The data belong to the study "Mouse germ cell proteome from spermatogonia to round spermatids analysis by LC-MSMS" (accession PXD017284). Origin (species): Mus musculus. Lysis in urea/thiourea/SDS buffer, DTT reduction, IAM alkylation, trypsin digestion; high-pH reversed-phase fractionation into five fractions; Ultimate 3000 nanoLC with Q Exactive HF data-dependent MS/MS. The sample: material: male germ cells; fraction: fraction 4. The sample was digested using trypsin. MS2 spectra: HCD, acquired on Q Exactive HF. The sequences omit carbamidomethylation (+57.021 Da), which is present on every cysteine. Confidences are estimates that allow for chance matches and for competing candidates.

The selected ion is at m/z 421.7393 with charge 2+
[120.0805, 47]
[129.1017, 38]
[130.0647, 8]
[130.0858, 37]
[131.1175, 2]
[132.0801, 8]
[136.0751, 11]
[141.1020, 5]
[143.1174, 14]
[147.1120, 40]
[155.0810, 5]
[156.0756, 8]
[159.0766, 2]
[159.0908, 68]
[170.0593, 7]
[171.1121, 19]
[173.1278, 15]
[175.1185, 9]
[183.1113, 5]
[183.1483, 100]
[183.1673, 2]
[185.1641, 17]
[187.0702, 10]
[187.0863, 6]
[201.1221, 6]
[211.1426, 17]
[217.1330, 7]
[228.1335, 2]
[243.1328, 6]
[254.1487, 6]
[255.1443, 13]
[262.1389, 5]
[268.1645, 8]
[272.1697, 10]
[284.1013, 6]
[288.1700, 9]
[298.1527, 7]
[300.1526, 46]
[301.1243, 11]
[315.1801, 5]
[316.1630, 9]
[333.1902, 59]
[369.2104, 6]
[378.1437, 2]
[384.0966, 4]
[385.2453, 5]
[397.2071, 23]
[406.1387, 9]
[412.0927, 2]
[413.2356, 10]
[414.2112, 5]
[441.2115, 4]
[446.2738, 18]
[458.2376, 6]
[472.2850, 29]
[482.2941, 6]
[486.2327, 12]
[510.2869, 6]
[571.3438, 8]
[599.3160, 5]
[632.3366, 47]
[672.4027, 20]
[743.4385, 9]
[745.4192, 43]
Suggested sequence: PLGELWK, high
PTMs: none
Chemical formula: C41H63N9O10
Calculated mass: 841.4698 Da
Precursor mass error: -6.8 ppm
Organism: Mus musculus
Neutral mass: 841.464 Da
Stretches of unproven order: none
Annotated peaks: [(183.1483, "a2"), (159.0908, "imm W"), (333.1902, "y2"), (632.3366, "y5"), (300.1526, "LGE internal"), (745.4192, "y6"), (147.1120, "y1"), (129.1017, "y1-H2O"), (130.0858, "y1-NH3"), (397.2071, "b4"), (171.1121, "LG internal"), (446.2738, "y3"), (211.1426, "b2"), (143.1174, "LG-CO internal"), (486.2327, "GELW internal"), (187.0702, "GE internal"), (413.2356, "LGEL internal"), (316.1630, "y2-NH3"), (268.1645, "b3"), (510.2869, "b5"), (243.1328, "EL internal"), (482.2941, "a5"), (369.2104, "a4"), (315.1801, "y2-H2O"), (159.0766, "GE-CO internal")]